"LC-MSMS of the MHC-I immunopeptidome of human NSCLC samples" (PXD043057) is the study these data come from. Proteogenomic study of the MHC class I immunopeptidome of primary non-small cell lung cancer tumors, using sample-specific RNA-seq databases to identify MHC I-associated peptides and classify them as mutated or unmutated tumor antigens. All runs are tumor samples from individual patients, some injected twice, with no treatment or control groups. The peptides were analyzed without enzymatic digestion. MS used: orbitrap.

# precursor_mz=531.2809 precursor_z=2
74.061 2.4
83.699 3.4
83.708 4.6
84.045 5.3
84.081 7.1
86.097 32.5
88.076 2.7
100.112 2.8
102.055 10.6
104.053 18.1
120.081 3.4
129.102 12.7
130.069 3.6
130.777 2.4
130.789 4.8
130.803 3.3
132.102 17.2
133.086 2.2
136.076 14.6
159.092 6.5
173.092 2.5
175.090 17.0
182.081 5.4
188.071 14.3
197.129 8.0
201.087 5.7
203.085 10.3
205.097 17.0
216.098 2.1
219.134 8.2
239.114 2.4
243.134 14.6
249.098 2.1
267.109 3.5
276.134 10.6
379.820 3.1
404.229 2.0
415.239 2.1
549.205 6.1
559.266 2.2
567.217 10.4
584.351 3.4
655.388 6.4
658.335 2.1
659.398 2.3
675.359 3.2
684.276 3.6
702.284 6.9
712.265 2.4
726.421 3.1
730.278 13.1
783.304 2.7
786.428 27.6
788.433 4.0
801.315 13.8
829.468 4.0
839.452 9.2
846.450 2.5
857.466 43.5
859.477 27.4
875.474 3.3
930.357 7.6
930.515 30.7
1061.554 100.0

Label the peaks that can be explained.
205.097 y1 +W, 276.134 y2 +A, 404.229 y3 +K, 659.398 y5 +RV, 788.433 y6 +E, 859.477 y7 +A, 930.515 y8 +A, 203.085 b2 +MA, 559.266 b5 +AER, 658.335 b6 +V, 786.428 b7 +K, 857.466 b8 +A, 839.452 b8-H2O, 175.090 a2, 829.468 a8, 1061.554 parent, 84.045 Imm-E-H2O, 84.081 Imm-K-NH3, 102.055 Imm-E, 104.053 Imm-M, 159.092 Imm-W

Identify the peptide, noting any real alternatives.
MAAERVKAW
P(correct): 0.99
Another precursor seems to contribute: EHANDYAEI, charge 2, m/z 531.23; its peaks: 132.102 y1, 267.109 b2, 567.217 b5, 730.278 b6, 801.315 b7, 930.357 b8